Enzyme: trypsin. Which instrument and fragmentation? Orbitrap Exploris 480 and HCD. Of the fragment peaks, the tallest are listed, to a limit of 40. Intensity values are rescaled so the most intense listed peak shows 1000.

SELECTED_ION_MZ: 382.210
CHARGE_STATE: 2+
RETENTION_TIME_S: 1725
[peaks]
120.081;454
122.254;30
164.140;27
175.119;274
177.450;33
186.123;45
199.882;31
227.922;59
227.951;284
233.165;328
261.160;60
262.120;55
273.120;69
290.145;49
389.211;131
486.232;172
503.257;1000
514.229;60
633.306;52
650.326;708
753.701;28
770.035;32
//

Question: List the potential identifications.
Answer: {"IFGANKN": "high"}

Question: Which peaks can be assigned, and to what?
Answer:
immonium F 120.081
a2 233.165
b2 261.160
b4 389.211
b5-NH3 486.232
b5 503.257
y6-NH3 633.306
y6 650.326

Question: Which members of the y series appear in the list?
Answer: y6.

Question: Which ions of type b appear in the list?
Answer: b2, b4 and b5.

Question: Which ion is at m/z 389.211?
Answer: m/z 389.211 corresponds to b4, i.e. the first 4 residues (IFGA), charge 1+.

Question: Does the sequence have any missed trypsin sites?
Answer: 1 left uncut: after K6.